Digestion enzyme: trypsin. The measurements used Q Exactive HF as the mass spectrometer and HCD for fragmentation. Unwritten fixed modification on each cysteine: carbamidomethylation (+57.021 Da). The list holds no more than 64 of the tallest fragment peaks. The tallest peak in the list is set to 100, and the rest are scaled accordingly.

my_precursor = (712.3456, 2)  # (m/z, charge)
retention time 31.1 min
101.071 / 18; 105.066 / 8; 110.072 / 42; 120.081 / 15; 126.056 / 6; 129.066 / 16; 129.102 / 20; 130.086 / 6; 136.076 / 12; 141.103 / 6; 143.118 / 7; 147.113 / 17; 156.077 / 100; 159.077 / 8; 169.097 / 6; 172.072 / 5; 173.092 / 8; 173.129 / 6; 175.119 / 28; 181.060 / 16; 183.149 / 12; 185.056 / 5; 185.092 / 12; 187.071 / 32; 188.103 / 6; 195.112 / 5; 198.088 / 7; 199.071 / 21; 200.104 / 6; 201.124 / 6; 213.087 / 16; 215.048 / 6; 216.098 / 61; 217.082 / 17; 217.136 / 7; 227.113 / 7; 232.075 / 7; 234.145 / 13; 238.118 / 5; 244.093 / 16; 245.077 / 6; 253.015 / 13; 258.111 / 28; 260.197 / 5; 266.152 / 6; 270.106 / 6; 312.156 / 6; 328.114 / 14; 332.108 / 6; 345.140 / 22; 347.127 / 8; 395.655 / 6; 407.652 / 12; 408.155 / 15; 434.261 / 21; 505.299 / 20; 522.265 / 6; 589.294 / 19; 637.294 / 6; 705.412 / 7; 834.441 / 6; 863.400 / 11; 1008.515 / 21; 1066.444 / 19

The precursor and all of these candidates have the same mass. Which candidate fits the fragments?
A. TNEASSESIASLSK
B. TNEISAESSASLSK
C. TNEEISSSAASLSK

Choose A, TNEASSESIASLSK. Matching the b and y ions to the spectrum gives 8 for A, 6 for B and 6 for C.

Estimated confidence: very strong
Fragment annotation: [(129.10, "y1-H2O"), (130.09, "y1-NH3"), (147.11, "y1"), (188.10, "a2"), (198.09, "b2-H2O"), (199.07, "b2-NH3"), (216.10, "b2"), (234.15, "y2"), (328.11, "b3-NH3"), (345.14, "b3"), (434.26, "y4"), (505.30, "y5"), (705.41, "y7"), (1008.52, "y10")]